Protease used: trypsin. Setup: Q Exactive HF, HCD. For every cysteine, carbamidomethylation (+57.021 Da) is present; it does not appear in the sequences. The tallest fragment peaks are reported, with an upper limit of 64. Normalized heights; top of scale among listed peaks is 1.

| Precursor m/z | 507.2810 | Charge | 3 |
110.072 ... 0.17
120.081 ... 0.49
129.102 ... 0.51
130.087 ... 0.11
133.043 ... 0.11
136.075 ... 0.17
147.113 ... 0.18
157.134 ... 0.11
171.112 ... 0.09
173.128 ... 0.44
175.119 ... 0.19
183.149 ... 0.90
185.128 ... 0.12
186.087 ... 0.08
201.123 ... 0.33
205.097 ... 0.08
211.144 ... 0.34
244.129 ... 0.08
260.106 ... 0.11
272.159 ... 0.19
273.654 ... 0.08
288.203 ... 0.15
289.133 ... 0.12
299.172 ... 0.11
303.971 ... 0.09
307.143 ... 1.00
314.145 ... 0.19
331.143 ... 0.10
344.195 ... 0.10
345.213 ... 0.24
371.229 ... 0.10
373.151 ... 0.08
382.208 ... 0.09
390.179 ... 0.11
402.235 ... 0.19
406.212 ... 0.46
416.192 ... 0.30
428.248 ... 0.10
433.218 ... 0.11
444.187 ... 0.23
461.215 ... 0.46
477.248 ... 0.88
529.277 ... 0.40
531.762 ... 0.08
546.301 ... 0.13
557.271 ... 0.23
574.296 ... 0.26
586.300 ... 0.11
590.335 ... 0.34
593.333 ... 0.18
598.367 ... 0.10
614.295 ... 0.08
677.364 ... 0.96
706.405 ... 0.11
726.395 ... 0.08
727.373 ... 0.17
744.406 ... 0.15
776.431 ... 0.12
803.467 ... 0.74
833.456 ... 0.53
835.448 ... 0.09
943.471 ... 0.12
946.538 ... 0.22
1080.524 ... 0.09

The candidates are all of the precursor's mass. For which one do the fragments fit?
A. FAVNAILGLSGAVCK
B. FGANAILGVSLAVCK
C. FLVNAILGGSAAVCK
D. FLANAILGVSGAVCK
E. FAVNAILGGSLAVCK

B, FGANAILGVSLAVCK.

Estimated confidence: 99%
Ion assignments:
immonium F: 120.08
y1-H2O: 129.10
y1-NH3: 130.09
immonium C(cam): 133.04
y1: 147.11
int AI-CO: 157.13
int LG: 171.11
int SL-CO: 173.13
int AI: 185.13
int AN: 186.09
int SL: 201.12
b2: 205.10
int GVS: 244.13
int VC: 260.11
int SLA: 272.16
y2-H2O: 289.13
int NAI: 299.17
y2: 307.14
int GANA: 314.15
int AVC: 331.14
int VSLA: 371.23
b4-NH3: 373.15
b4: 390.18
y3: 406.21
a5: 433.22
b5-NH3: 444.19
b5: 461.22
y4: 477.25
a6: 546.30
b6-NH3: 557.27
b6: 574.30
y5: 590.34
y6: 677.36
b8-H2O: 726.40
b8-NH3: 727.37
b8: 744.41
y7: 776.43
y8: 833.46
y9: 946.54